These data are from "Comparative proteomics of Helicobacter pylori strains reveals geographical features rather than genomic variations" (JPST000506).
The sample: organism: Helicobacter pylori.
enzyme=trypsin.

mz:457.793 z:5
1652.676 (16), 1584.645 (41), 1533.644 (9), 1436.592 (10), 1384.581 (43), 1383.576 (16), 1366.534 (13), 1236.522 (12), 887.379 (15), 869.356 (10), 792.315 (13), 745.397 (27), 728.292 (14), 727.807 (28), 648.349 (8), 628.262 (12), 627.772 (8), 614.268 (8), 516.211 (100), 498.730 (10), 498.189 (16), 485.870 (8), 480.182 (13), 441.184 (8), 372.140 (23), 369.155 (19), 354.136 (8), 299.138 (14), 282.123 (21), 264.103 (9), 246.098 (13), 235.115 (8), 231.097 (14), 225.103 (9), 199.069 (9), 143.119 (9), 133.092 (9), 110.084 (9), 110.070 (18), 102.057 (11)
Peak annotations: y5 = 516.211, b2 = 231.097, b7 = 887.379, b10²⁺ = 627.772, b11 = 1383.576, b12²⁺ = 727.807, b13²⁺ = 792.315, y3-H2O = 354.136, y5-H2O = 498.189, y6-H2O²⁺ = 299.138, b7-H2O = 869.356, b10-H2O = 1236.522, b12-H2O = 1436.592, b14-H2O = 1652.676, internal SH(cam) = 282.123, internal GSHS = 369.155, Imm-E = 102.057, Imm-H = 110.070
Possible identities:
1. TEHTHSH(cam)HTEEAESVGSHSE | very low
2. TEH(cam)THSHHTEEAESVGSHSE | very low
3. TEHTH(cam)SHHTEEAESVGSHSE | very low
4. (cam)-TEHTHSHHTEEAESVGSHSE | very low
Positional isomers that this scan does not fully resolve.
Observed mass: 2283.929 Da